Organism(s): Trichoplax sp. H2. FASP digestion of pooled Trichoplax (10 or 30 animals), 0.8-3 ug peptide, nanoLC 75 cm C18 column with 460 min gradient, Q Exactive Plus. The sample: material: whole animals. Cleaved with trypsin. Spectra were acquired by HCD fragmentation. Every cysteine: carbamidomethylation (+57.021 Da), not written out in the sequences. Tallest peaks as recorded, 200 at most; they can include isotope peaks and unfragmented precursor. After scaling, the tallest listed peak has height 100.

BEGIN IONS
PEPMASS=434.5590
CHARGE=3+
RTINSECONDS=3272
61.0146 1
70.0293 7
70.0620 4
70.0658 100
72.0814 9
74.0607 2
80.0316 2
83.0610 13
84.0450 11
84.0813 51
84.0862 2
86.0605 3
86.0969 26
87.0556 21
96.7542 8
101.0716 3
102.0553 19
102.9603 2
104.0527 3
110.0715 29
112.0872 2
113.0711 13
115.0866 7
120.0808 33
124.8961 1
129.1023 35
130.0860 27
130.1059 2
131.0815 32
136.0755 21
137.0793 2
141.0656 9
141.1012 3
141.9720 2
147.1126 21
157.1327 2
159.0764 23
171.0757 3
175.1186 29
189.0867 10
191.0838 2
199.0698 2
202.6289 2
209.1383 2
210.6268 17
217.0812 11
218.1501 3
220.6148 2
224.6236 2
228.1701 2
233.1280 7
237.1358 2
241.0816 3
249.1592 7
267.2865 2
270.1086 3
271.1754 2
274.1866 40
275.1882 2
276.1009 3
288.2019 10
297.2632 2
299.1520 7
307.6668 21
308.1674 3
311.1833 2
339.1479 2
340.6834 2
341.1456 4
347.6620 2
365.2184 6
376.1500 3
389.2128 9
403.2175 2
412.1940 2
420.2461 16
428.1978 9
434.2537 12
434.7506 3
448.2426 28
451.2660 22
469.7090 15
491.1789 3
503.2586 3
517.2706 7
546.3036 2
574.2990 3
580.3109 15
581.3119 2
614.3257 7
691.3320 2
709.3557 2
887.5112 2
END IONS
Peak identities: imm. P (70.0658); imm. K-NH3 (84.0813); y2 (274.1866); y1 (175.1186); y5++ (307.6668); imm. N (87.0556); imm. Q-NH3 (84.0450); imm. V (72.0814); y3 (389.2128); y5 (614.3257); y4 (517.2706); y5-NH3++ (299.1520); int. PQD (341.1456); b6 (574.2990); int. SMG (276.1009); imm. M (104.0527); y5++ 13C (308.1674); b5 (503.2586); imm. Q (101.0716); a6 (546.3036); imm. R-NH3 (112.0872); b2 (228.1701); y2 13C (275.1882)
Peptide matches:
1. KVSMGANPQDVR - near certain, 99%
PTMs: none
Error: -0.5 ppm
Explained intensity: 36%
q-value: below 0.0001